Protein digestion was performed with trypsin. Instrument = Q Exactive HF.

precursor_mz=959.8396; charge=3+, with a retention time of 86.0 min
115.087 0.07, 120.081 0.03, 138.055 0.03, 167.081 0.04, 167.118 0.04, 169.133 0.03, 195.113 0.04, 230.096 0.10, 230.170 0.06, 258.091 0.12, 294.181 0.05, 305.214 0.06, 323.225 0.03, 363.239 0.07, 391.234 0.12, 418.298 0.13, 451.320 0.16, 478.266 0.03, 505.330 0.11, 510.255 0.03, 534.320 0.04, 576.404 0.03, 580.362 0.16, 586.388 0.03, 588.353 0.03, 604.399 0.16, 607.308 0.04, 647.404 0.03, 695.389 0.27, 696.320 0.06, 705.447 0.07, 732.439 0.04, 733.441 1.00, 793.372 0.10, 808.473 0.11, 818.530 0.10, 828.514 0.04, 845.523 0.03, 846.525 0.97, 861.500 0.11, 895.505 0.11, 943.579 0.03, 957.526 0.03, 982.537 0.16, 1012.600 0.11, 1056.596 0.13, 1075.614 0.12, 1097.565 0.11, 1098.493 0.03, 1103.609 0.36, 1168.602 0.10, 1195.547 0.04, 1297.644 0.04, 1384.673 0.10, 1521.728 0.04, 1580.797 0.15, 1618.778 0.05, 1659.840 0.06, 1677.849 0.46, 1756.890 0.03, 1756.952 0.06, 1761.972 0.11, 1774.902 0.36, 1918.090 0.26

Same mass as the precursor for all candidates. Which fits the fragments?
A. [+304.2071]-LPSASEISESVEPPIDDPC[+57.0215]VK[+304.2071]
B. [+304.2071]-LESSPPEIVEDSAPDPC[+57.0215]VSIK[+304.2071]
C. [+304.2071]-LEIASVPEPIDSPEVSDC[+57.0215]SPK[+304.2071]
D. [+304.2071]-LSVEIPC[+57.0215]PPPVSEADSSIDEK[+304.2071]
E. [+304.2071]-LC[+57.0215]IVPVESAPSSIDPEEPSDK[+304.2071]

D.

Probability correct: 99%
Assigned peaks:
b4: 733.441
b5: 846.525
y13: 1677.849
y14: 1774.902
b7: 1103.609
y3: 695.389
y2: 580.362
y1: 451.320
y6: 982.537
b3: 604.399
y12: 1580.797
b1: 418.298
int. PPPV: 391.234
a7: 1075.614
int. PC[+57.0215]: 258.091
b2: 505.330
y5: 895.505
y7: 1097.565
y4: 808.473
a5: 818.530
y8: 1168.602
y10: 1384.673
int. PC[+57.0215]-CO: 230.096
a4: 705.447
cleaved tag: 305.214
y13-H2O: 1659.840
int. PPV: 294.181
b5-H2O: 828.514
int. PPPVSE: 607.308
int. PP: 195.113
y9: 1297.644
int. PP-CO: 167.118
y14-H2O: 1756.890
b3-H2O: 586.388
a3: 576.404
int. PPPVS: 478.266
b6: 943.579
int. PPVSE: 510.255